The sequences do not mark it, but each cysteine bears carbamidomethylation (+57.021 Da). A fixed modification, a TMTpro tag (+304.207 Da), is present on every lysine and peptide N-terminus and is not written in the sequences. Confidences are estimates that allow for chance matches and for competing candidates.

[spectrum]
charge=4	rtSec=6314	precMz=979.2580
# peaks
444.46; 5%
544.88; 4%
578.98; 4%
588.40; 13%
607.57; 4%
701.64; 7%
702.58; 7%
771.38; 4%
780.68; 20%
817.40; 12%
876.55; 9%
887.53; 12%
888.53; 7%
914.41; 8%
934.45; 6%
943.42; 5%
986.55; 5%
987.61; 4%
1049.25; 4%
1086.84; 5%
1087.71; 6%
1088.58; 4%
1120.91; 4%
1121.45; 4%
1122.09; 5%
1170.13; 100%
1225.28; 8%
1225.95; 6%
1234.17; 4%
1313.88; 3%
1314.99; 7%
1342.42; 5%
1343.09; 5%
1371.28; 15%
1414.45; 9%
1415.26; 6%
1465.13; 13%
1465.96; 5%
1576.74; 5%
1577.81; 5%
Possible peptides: {"ALVIGEVTSGGCQPPQTYHVDDTHLYITIPTAR": "90%"}
Formula: C167[13C]7H274N44[15N]2O54S; Calculated mass: 3913.0005 Da; Explained intensity: 33%; Cleavages seen: 11 of 32; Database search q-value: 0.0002; Source protein: Retinol-binding protein 3 (Rbp3, P49194); Residues the ladder does not order: A1-V3, G5-E6, S9-G10, C12-Q13, P15-L25, I27-R33
Annotation:
  588.40 b3
  1465.13 y26++
  887.53 b6
  1414.45 y25++
  876.55 y15++ or y22+++
  701.64 b4
  888.53 b6 M+1
  934.45 y8
  1087.71 b8
  986.55 b7
  1342.42 y23++
  1577.81 b13 M+1
  1576.74 b13
  987.61 b7 M+1
  1120.91 y19++
  1088.58 b8 M+1
  771.38 y7
  1313.88 y22++

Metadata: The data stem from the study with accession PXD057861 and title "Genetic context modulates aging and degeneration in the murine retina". Organism of origin: Mus musculus. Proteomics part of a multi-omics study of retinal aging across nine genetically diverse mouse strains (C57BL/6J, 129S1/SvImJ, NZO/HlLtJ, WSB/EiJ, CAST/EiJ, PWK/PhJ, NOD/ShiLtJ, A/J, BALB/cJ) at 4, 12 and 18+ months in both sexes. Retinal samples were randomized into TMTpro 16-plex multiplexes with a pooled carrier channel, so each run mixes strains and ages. The proteins underwent trypsin digestion. Peptides were fragmented with CID and the spectra were recorded on Orbitrap Eclipse. MS2 resolution: low (0.5 m/z tolerance).